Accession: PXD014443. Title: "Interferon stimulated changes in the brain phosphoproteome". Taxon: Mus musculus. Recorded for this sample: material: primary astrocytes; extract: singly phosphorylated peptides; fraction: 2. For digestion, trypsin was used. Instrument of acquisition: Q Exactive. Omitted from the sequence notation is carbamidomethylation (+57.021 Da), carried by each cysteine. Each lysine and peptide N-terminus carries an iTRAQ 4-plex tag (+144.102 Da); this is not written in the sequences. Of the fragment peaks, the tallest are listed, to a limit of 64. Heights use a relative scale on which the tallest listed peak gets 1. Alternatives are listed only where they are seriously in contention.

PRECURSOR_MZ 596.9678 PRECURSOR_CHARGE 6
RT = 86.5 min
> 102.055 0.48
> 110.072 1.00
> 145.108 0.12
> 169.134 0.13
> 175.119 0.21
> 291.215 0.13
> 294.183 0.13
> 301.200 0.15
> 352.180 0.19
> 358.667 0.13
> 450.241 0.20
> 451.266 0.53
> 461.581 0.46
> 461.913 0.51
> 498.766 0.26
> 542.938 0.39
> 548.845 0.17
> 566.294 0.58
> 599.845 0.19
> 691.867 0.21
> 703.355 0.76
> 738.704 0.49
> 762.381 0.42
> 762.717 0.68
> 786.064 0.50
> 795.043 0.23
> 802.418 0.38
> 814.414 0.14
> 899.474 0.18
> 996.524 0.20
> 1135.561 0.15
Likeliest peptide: AVKRPNEDS(ph)DEDEEKGAVVPPVHDIYR
Posterior probability: 0.90
Modified residues: phosphorylation on S9; Calculated monoisotopic mass: 3575.7623 Da; Error: +0.2 ppm; Cleavages seen: 9 of 26; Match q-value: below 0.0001; Order not fixed by the main ion series: A1-D8, S9-A17, I25-Y26
Marked peaks:
102.055	imm E
110.072	imm H
145.108	tag ion
175.119	y1
294.183	int(VPP)
352.180	y5++
450.241	y7++
451.266	y3
498.766	y8++
566.294	y4
599.845	b8++
691.867	b10-H3PO4++
703.355	y5
795.043	b17+++
802.418	y6
899.474	y7
996.524	y8